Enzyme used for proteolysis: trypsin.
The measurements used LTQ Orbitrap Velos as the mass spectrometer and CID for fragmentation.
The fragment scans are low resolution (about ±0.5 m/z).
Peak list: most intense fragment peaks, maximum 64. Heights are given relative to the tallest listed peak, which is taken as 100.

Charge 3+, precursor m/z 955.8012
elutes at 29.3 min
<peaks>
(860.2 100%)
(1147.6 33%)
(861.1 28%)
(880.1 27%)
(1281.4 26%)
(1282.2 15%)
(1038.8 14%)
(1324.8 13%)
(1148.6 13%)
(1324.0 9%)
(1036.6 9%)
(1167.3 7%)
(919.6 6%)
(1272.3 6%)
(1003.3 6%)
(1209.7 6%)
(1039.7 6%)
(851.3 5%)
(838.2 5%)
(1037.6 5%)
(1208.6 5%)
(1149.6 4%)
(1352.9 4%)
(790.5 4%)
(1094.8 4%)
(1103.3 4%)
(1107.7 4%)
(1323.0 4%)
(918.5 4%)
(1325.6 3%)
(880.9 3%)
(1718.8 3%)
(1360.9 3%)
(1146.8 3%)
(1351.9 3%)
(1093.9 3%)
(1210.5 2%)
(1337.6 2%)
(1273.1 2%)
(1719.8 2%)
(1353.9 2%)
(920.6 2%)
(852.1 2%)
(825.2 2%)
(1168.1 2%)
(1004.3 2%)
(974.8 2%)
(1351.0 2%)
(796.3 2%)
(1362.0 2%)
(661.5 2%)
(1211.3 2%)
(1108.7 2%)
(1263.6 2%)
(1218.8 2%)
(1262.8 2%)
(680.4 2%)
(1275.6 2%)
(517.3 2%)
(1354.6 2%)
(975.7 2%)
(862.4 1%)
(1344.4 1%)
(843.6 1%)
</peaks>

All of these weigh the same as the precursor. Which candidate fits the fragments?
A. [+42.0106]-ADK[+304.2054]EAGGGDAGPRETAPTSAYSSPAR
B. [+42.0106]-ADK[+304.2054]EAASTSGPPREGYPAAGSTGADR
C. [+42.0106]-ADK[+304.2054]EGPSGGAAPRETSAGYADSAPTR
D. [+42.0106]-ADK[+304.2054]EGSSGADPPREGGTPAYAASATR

Answer: A

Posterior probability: 0.99
Peaks accounted for:
ion	m/z
y5	517.3
y6	680.4
b4	790.5
y17^2	860.2
b15^2 or y24^3	880.1
b6	918.5
y20^2	974.8
y21^2	1003.3
y10	1036.6
y10 isotope	1037.6
y22^2	1038.8
y23^2	1103.3
y11	1107.7
y11 isotope	1108.7
b9	1147.6
b9 isotope	1148.6
y12	1208.6
b22-H2O^2	1209.7
y13	1337.6
y17	1718.8
y17 isotope	1719.8